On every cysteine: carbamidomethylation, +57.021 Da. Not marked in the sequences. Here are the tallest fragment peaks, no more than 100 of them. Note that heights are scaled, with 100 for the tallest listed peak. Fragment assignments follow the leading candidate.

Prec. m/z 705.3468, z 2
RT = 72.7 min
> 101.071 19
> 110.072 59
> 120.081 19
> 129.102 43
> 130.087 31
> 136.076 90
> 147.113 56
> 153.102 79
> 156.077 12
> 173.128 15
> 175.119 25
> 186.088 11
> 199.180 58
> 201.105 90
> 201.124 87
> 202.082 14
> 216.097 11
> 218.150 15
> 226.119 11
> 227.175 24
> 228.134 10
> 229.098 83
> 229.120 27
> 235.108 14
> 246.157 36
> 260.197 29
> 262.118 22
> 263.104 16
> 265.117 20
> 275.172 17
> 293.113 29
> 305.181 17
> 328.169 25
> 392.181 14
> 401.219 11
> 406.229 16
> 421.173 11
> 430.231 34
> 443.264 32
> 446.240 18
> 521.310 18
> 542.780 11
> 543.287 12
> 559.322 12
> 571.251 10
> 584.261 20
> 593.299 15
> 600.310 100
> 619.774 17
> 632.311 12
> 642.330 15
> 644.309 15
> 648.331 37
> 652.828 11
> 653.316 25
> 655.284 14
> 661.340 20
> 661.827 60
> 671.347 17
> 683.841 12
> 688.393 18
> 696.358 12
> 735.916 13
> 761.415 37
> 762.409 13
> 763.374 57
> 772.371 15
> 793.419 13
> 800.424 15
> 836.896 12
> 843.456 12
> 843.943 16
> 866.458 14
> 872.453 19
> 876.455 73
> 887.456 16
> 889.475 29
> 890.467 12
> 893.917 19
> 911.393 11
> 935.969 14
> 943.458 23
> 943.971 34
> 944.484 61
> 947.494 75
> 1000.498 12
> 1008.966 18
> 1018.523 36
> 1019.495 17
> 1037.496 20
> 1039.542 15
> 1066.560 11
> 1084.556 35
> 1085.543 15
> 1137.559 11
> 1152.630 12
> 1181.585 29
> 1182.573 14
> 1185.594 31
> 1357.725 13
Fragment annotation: 147.113 [y1+], 218.150 [y2+], 305.181 [y3+], 406.229 [y4+], 648.331 [y6+], 761.415 [y7+], 889.475 [y8+], 1018.523 [y9+], 1181.585 [y10+], 229.120 [b2+], 392.181 [b3+], 129.102 [y1-H2O+], 130.087 [y1-NH3+], 872.453 [y8-NH3+], 1000.498 [y9-H2O+], 201.124 [a2+], 421.173 [YEQ internal], 101.071 [Q immonium], 136.076 [Y immonium]
Ranked matches:
1) DIYEQLNQTSAK: high
Mods: none; Theoretical neutral mass: 1408.6834 Da; Bonds covered: 9 of 11; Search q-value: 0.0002; Observed mass: 1408.679 Da; Residues whose order the peaks leave open: D1-I2, N7-Q8

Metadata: The peptides come from proteins digested with trypsin. The fragmentation method was HCD.